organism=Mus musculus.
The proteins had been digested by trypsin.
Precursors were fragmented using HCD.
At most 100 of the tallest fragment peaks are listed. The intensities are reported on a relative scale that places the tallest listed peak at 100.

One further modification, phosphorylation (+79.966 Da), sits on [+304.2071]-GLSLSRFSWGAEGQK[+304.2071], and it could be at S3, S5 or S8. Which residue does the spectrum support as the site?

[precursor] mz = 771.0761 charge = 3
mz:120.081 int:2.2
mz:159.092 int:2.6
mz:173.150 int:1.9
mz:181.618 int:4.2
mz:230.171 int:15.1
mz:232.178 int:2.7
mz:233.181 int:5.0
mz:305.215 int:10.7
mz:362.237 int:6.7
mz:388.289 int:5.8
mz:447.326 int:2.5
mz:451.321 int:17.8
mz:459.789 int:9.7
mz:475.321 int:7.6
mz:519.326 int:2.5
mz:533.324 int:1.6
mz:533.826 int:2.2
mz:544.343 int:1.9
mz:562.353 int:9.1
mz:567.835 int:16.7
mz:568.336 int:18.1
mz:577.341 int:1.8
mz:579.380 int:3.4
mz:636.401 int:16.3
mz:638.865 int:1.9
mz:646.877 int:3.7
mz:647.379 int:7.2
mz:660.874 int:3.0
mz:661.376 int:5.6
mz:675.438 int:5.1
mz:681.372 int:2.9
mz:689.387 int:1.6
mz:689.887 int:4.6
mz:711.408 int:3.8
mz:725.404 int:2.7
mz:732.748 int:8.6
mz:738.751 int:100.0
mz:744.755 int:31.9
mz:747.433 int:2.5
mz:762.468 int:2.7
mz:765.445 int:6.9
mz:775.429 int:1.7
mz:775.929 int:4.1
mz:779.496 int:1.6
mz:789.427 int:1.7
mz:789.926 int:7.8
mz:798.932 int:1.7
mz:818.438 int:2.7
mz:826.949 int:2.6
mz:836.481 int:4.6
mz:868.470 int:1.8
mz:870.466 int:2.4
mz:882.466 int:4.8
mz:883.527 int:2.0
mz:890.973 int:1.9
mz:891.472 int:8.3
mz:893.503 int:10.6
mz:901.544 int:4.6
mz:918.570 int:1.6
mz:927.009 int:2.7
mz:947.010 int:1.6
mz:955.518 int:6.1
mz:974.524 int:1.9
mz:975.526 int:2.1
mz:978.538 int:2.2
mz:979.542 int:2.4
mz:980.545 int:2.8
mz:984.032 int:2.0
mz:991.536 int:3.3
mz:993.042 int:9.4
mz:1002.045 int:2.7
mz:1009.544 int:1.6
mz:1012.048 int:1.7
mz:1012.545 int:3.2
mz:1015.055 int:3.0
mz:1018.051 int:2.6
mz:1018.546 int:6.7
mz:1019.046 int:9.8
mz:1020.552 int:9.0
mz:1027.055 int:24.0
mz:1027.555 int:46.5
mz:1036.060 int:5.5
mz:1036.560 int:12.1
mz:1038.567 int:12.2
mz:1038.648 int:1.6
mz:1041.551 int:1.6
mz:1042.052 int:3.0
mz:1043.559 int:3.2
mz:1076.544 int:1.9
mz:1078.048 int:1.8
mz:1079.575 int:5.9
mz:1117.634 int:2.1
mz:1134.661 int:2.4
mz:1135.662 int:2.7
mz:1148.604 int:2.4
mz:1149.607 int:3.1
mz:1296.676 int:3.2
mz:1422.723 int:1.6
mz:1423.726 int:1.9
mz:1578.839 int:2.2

Agreement with b6++ at 459.789, b7++ at 533.324 and b5 at 762.468 is found for S8 but not for S5. b6++ at 459.789, b4 at 675.438 and b5 at 762.468 will fit S8 but will not fit S3. Site assignment: S8 ([+304.2071]-GLSLSRFS[+79.9663]WGAEGQK[+304.2071]).

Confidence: 0.99
Explained peaks:
y1 +K[+304.2071]: 451.321
y2 +Q: 579.380
y3 +G: 636.401
y4 +E: 765.445
y5 +A: 836.481
y6 +G: 893.503
y7 +W: 1079.575
b1 +[+304.2071]-G: 362.237
b2 +L: 475.321
b3 +S: 562.353
b4 +L: 675.438
b5 +S: 762.468
b6 +R: 918.570
b6++: 459.789
b7++ +F: 533.324
y4-H2O: 747.433
y8-H3PO4: 1148.604
b3-H2O: 544.343
b6-NH3: 901.544
b8-H3PO4: 1134.661
b8-H3PO4++: 567.835
b9-H3PO4++: 660.874
b10-H3PO4++: 689.387
b12-H3PO4++: 789.427
a2: 447.326
immonium F: 120.081
immonium W: 159.092
cleaved tag: 305.215
b8-H3PO4++ 13C: 568.336
b8-H3PO4 13C: 1135.662
y8-H3PO4 13C: 1149.607